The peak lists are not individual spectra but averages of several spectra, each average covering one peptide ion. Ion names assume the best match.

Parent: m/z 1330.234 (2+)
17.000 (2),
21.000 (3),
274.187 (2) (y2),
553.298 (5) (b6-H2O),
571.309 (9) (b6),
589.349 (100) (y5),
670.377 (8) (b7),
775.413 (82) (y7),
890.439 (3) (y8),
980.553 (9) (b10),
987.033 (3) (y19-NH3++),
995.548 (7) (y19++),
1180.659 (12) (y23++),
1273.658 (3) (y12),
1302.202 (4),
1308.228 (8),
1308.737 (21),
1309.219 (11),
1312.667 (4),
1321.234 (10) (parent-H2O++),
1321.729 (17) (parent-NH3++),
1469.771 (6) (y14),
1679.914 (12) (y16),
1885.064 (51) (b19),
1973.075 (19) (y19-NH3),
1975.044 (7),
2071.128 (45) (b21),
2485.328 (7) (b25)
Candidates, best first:
1. LGEVTAVPGRPIPVAQLADADALMVR 90%
Molecular formula: C117H199N33O35S | Bond coverage: 11 of 25 | Protein: Erythronate-4-phosphate dehydrogenase (pdxB, P05459) | Location: 19-44 | Taxon: Escherichia coli | Residues the ladder does not order: L1-E3, V4-A6, P8-R10, P11-I12, P13-V14, A15-A18, A20-D21, A22-M24

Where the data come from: Species sampled: Escherichia coli. Fragmented by HCD.